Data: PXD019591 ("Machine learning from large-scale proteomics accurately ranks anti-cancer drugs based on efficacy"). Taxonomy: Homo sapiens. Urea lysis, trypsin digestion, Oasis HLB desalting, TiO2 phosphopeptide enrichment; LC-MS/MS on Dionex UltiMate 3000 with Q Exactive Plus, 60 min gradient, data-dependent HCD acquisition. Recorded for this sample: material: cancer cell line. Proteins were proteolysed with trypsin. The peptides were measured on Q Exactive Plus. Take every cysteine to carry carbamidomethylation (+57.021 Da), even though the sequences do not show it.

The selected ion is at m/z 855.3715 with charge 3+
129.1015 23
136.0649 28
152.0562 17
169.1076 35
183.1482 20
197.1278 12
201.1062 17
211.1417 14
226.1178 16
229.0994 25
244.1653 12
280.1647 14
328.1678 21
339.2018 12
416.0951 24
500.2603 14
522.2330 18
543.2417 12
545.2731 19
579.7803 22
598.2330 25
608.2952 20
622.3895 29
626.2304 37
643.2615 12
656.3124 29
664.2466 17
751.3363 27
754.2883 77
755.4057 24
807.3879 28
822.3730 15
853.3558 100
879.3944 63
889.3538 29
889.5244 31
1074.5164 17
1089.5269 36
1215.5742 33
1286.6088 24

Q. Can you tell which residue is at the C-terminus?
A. Lysine, i.e. K.

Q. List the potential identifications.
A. [-17.0265]-QHS[+79.9663]PIQVPMVAGS[+79.9663]PLGATQTCNK
Conf.: confident

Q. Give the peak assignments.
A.
129.1015	y1-H2O
183.1482	internal PI-CO
197.1278	internal VP
201.1062	internal PM-CO
211.1417	internal PI
229.0994	internal PM
328.1678	internal VPM
339.2018	internal PIQ
416.0951	b3
522.2330	y4
545.2731	y10^2
579.7803	y11-H3PO4^2
598.2330	a5
608.2952	y12-H3PO4^2
626.2304	b5
656.3124	b6-H3PO4
751.3363	y6
754.2883	b6
807.3879	y16-H3PO4^2
822.3730	y7
853.3558	b7
879.3944	y8
1089.5269	y10
1215.5742	y12-H3PO4
1286.6088	y13-H3PO4